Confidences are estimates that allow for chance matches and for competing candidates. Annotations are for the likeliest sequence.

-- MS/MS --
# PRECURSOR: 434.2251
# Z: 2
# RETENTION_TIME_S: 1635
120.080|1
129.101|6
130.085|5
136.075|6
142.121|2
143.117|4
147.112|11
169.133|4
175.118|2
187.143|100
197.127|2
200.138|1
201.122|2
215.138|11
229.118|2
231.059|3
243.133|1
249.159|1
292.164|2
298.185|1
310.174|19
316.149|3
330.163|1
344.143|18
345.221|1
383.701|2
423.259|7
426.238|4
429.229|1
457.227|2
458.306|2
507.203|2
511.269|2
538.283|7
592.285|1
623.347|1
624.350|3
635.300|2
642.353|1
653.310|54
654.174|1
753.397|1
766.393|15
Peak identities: y1-H2O at 129.101 | y1-NH3 at 130.085 | imm. Y at 136.075 | y1 at 147.112 | a2 at 187.143 | b2-H2O at 197.127 | int. LD-CO at 201.122 | b2 at 215.138 | int. LD at 229.118 | int. DD at 231.059 | y2-H2O at 292.164 | y2 at 310.174 | b3 at 330.163 | int. LDD at 344.143 | y6++ at 383.701 | y3 at 423.259 | int. LDDL at 457.227 | int. DDLY at 507.203 | y4 at 538.283 | y5-H2O at 635.300 | y5 at 653.310 | y6 at 766.393
Candidate: TLDDLYK
Estimated confidence: 50%
Other contenders: TIDDIYK, probability 50%
Mass alone cannot separate the I and L versions.
Observed mass: 866.436 Da

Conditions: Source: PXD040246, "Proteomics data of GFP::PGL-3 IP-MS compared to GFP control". Sample species: Caenorhabditis elegans. The sample: material: embryos; treatment: heat stress (26 °C); extract: GFP-Trap immunoprecipitation. The digest was prepared with trypsin. Spectra from Orbitrap Exploris 480, fragmentation method HCD.